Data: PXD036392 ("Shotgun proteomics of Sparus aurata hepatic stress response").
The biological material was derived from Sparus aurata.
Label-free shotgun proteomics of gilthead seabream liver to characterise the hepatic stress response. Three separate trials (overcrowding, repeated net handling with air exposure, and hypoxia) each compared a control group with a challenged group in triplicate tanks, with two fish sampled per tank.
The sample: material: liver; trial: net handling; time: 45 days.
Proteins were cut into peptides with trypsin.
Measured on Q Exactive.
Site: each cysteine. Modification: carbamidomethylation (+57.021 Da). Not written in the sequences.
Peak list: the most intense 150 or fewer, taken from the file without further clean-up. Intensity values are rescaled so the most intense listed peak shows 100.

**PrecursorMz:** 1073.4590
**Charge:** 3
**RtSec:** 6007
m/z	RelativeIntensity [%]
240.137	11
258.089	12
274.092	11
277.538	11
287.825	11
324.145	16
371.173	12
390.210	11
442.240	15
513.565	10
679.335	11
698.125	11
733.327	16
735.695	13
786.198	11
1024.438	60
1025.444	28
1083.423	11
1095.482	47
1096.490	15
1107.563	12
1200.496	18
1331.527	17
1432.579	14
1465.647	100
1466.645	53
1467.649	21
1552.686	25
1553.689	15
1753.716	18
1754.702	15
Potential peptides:
1) HWDPVCAYNGMTYASPCLAGCQTSTGTGR	0.90
Molecular formula: C134H200N40O45S4; Calculated mass: 3217.3474 Da; Precursor error: +2.4 ppm; Share of listed intensity explained: 78%; Protein match: Solute carrier organic anion transporter family member (LOC115595510, A0A671Y4N4); Residues: 468-496; Organism: Sparus aurata; Neutral mass: 3217.355 Da; Stretches of unproven order: H1-W2, D3-G10, Y13-A14, P16-L18, G20-Q22, T23-T25, G26-R29
Peak labels: 390.210 y4; 679.335 y7; 1024.438 y10; 1095.482 y11; 1465.647 y14; 733.327 y14^2+; 1552.686 y15; 324.145 b2; 1200.496 b10; 1331.527 b11; 1432.579 b12; 1753.716 b15; 258.089 internal-PC; 371.173 internal-PCL; 1025.444 y10 isotope; 1096.490 y11 isotope; 1466.645 y14 isotope; 1467.649 y14 2nd isotope; 1553.689 y15 isotope